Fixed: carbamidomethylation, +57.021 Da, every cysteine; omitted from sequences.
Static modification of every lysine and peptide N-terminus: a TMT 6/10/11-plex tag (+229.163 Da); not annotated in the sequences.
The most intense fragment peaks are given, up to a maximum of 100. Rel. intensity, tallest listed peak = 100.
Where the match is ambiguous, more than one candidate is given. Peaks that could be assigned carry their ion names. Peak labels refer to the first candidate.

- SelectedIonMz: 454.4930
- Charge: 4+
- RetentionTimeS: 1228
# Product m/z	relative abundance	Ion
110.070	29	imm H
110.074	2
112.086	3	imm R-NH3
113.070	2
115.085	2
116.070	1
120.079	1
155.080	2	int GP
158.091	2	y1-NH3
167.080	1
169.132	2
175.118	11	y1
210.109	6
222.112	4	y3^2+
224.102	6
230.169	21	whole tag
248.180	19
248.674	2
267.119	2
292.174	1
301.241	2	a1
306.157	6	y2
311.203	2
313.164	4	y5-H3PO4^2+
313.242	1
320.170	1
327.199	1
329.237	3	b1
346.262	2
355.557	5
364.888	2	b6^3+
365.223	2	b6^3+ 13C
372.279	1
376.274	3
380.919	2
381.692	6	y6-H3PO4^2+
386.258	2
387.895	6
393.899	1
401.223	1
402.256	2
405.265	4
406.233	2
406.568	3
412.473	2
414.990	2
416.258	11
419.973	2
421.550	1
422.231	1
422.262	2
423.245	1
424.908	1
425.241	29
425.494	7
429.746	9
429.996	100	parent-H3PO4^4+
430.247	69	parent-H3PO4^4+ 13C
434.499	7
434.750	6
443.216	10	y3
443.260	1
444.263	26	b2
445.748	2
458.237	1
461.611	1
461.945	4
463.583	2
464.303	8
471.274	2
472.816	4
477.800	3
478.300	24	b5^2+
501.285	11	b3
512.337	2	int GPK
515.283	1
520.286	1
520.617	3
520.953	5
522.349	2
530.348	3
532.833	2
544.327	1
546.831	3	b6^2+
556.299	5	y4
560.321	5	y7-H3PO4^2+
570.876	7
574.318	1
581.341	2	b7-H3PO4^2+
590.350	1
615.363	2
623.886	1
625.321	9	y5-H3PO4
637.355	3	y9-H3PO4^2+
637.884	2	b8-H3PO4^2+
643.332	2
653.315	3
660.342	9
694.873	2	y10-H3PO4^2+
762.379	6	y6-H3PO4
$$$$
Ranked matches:
1) VDGPKHS[Phospho]LHMR	99%
Modifications: phosphorylation on S7; Chemical formula: C70[13C]8H130N21[15N]2O22PS; Bond coverage: 9 of 10; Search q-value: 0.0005; From protein: Ras-related GTP-binding protein A isoform X1 (rraga, A0AC58H5R0); Taxon: Danio rerio; Neutral mass: 1813.943 Da; Order taken from the database: P4-K5

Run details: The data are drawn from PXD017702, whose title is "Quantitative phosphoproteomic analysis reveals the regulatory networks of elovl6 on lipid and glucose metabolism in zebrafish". The origin of the sample is Danio rerio. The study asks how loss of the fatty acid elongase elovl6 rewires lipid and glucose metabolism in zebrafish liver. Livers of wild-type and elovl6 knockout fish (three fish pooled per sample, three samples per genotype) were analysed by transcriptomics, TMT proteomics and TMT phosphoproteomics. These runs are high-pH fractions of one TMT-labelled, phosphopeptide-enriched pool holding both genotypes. Experimental condition: material: liver; extract: IMAC phosphopeptide enrichment; tmt mix: wild type and elovl6 knockout livers. Protease used: trypsin. Mass spectrometer: Q Exactive Plus. Fragmentation method: HCD.